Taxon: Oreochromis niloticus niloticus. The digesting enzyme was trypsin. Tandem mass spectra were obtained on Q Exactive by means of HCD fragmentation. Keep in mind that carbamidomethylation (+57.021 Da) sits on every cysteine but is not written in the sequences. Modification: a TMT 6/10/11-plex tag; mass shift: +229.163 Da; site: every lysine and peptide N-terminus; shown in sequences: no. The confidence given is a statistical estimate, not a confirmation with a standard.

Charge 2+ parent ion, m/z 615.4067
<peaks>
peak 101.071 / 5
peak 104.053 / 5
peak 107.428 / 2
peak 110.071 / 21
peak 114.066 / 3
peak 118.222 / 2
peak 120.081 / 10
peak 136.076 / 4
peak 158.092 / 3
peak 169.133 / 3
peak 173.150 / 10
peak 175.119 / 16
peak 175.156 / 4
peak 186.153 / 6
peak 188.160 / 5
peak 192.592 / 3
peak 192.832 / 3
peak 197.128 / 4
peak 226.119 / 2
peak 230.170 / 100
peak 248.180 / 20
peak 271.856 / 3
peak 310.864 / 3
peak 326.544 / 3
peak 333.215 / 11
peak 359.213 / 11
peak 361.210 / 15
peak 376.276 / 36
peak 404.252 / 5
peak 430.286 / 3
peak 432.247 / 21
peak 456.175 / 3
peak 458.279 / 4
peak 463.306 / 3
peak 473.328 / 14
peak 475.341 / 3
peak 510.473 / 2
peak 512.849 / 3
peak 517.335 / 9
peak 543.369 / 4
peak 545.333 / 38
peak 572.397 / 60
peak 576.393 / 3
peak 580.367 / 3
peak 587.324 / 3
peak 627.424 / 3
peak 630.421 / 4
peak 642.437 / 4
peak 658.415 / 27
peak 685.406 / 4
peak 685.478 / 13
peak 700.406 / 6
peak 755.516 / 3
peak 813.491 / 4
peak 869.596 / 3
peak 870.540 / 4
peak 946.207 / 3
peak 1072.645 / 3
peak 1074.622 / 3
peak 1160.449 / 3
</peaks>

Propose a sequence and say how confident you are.
MALLPVK, probability 0.99

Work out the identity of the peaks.
imm M (104.053); internal PV-CO (169.133); internal PV (197.128); tag ion (230.170); a1+ (333.215); b1+ (361.210); y1+ (376.276); a2+ (404.252); b2+ (432.247); y2+ (475.341); a3+ (517.335); b3+ (545.333); y3+ (572.397); a4+ (630.421); b4+ (658.415); y4+ (685.478); y6+ (869.596)

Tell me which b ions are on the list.
b1, b2, b3 and b4.